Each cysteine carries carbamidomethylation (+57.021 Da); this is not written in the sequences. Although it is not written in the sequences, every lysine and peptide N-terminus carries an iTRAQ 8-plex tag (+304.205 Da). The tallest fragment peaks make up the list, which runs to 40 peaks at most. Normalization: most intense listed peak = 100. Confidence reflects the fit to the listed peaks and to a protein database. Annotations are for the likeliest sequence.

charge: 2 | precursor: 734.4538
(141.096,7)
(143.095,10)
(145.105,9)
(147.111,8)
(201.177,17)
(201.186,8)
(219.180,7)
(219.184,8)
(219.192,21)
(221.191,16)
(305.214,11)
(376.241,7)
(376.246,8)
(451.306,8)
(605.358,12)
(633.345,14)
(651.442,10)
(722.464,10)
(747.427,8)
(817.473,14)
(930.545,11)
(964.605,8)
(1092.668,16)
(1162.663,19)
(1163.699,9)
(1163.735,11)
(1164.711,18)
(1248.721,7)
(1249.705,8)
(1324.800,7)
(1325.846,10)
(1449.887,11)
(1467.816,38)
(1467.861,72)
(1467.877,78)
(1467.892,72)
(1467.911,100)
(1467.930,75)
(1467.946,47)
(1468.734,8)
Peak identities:
1467.892: precursor
1092.668: y(7)
633.345: b(3)
817.473: b(5)
605.358: a(3)
305.214: whole tag
930.545: b(6)
651.442: y(3)
722.464: y(4)
964.605: y(6)
376.246: b(1)
Top hit: AQEIALSK, probability 0.90
Modified residues: only the fixed ones
Cleavages seen: 6 of 7

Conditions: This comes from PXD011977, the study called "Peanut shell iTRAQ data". The origin of the sample is Arachis hypogaea. Sample conditions: run type: fraction series; material: shell; extract: high-pH reversed-phase peptide fraction; itraq channels: mixed treatment conditions. Digestion protease: trypsin. Mass spectrometer used: TripleTOF 5600.